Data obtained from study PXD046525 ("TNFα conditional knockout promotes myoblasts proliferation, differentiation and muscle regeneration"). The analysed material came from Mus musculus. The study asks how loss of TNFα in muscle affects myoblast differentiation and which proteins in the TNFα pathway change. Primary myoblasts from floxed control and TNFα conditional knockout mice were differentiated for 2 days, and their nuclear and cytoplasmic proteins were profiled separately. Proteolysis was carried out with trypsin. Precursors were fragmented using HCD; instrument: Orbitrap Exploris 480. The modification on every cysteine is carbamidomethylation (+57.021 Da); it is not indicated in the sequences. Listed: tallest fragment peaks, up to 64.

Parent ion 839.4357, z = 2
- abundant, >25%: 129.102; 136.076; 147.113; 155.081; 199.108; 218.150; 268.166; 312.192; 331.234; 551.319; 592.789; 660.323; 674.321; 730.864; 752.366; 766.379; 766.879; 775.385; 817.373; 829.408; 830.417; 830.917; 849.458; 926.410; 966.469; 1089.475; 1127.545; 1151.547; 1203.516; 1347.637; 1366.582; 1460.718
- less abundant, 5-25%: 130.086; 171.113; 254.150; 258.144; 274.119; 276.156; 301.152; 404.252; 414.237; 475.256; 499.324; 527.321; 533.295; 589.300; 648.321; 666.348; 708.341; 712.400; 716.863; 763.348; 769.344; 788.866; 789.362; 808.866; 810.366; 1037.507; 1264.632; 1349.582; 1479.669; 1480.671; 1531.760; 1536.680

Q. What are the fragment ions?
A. 147.11 y1; 218.15 y2; 331.23 y3; 551.32 y5; 666.35 y6; 829.41 y7; 966.47 y8; 1037.51 y9; 1151.55 y10; 1264.63 y11; 775.39 y14 2+; 301.15 b3; 414.24 b4; 527.32 b5; 712.40 b7; 849.46 b8; 1127.55 b10; 592.79 b11 2+; 1347.64 b12; 674.32 b12 2+; 1460.72 b13; 730.86 b13 2+; 1531.76 b14; 766.38 b14 2+; 129.10 y1-H2O; 130.09 y1-NH3; 766.88 y14-NH3 2+; 499.32 a5; 830.92 p-NH3 2+; 136.08 immonium Y

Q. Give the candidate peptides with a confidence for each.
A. KGDLLNAHYDGYLAK
Estimated confidence: almost certain

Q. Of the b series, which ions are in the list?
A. b3, b4, b5, b7, b8, b10, b11, b12, b13 and b14.

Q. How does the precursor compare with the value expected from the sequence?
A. The calculated value is m/z 839.4334, and the resulting error is +2.8 ppm.